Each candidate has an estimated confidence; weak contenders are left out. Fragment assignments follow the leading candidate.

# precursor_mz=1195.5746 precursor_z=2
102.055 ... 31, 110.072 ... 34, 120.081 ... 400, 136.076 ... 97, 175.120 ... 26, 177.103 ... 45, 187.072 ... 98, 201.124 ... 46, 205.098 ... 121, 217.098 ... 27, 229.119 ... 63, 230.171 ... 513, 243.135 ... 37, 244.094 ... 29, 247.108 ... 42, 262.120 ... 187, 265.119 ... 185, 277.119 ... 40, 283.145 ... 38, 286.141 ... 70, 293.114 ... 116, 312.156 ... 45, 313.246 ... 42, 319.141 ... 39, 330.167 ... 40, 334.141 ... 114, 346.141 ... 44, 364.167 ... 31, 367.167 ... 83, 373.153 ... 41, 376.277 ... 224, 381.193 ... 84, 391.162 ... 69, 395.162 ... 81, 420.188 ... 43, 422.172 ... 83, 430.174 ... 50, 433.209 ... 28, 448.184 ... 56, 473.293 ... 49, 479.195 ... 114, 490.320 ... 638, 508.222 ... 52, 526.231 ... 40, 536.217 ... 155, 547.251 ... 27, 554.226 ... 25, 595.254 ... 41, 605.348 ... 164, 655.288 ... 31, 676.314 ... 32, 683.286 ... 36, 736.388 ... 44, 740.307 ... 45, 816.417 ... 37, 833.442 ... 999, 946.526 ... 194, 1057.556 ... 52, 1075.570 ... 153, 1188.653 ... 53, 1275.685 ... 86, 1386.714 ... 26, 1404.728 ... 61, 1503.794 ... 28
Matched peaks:
ion	m/z
y1	376.28
y2	490.32
y3	605.35
y4	736.39
y5	833.44
y6	946.53
y7	1075.57
y8	1188.65
y9	1275.69
y10	1404.73
y11	1503.79
b2	293.11
b5	554.23
y2-NH3	473.29
y5-NH3	816.42
y7-H2O	1057.56
y10-H2O	1386.71
b3-H2O	422.17
b4-H2O	479.20
b5-H2O	536.22
b6-H2O	683.29
b7-H2O	740.31
a1	102.06
a2	265.12
a5	526.23
internal FG-CO	177.10
internal GE	187.07
internal SI	201.12
internal FG	205.10
internal EV	229.12
internal IE	243.14
internal FGG	262.12
internal GEV	286.14
internal ESI-H2O	312.16
internal GGFG	319.14
internal ESI	330.17
internal FGE	334.14
internal GFGE	391.16
internal FGEV	433.21
immonium F	120.08
immonium Y	136.08
cleaved tag	230.17
Candidate: EYFGGFGEVESIELPMDNK(tmt), 0.99
Chemical formula: C105[13C]4H161N22[15N]O35S; Calculated mass: 2389.1351 Da; Precursor error: -0.2 ppm; Matched intensity: 85%; Stretches of unproven order: E1-Y2, F3-G5, F6-E8

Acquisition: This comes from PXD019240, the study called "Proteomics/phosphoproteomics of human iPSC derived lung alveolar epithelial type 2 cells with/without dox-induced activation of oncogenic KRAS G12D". Origin (species): Homo sapiens. Experimental condition: strain: iPSC line with NKX2-1 GFP and SFTPC tdTomato reporters; material: iPSC-derived alveolar epithelial type 2 cells; genotype: doxycycline-inducible KRAS G12D in AAVS1; extract: whole proteome; tmt mix: doxycycline vs vehicle. Proteins were proteolysed with trypsin. Spectrometer: Q Exactive HF-X. These are deconvoluted peaks, so an ion of higher charge, the precursor included, can appear at its 1+ m/z.